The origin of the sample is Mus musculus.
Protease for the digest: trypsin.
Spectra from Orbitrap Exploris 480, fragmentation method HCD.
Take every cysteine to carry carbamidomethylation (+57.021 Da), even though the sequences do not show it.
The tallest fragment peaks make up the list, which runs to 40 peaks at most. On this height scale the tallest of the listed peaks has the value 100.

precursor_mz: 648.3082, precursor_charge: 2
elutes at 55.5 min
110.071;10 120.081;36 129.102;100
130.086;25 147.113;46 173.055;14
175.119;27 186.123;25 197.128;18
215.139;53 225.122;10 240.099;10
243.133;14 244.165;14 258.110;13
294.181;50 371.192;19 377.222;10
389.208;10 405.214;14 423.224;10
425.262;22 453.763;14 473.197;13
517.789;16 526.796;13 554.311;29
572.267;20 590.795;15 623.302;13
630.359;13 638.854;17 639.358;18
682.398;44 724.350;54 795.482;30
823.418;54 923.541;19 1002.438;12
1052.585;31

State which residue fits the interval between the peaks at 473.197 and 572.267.
gap=99.070; residue=valine (V); residue mass=99.068

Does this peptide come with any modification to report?
Yes. What should be reported: deamidation on N1.

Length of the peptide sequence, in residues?
Residue count: 12.

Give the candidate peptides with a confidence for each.
N(+0.98)GDGKVTAEEFK [high]

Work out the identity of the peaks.
immonium F = 120.081, y1-H2O = 129.102, y1-NH3 = 130.086, y1 = 147.113, b2 = 173.055, y2 = 294.181, y3-H2O = 405.214, y3 = 423.224, b5 = 473.197, b6 = 572.267, y11^2 = 590.795, y5 = 623.302, y6 = 724.350, y7 = 823.418, b10 = 1002.438

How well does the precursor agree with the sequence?
Calculated m/z 648.3093 implies an error of -1.7 ppm.

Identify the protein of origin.
Peptidyl-prolyl cis-trans isomerase FKBP9 (Fkbp9, Q9Z247), residues 548 to 559.